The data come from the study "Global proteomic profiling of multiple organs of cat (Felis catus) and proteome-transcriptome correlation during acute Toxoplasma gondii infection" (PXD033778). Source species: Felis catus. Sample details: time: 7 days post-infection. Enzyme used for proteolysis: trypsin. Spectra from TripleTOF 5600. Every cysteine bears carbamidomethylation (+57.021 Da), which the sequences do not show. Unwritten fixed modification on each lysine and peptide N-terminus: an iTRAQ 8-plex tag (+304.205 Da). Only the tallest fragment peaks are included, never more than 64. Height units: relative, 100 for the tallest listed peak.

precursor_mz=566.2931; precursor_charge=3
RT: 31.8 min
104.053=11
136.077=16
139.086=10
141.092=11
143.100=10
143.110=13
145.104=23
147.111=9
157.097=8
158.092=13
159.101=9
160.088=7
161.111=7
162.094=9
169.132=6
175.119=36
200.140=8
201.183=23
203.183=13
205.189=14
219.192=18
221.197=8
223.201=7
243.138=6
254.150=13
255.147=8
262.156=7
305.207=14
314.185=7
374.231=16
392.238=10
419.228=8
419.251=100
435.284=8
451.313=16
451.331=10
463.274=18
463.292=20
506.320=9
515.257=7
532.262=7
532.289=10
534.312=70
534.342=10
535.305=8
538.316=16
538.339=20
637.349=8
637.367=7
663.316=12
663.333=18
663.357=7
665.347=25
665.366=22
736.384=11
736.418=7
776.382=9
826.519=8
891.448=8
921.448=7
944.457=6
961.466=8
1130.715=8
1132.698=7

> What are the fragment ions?
534.312 b3+, 175.119 y1+, 665.366 b4+, 463.274 b2+, 305.207 tag ion, 158.092 y1-NH3+, 663.316 y6+, 104.053 immonium M, 736.384 b5+, 392.238 b1+, 532.289 y5+, 506.320 a3+, 961.466 y9+, 435.284 a2+, 515.257 y5-NH3+, 314.185 y3-NH3+, 921.448 b7+, 944.457 y9-NH3+

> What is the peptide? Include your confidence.
SAAMAANLMNSGVR
Posterior probability: 99%

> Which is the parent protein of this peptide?
15-hydroxyprostaglandin dehydrogenase [NAD(+)] (HIBADH, A0ABI7WT88), residues 199 to 212.

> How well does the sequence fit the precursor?
The error is -7.6 ppm relative to the theoretical m/z of 566.2974.

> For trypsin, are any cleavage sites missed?
There are none.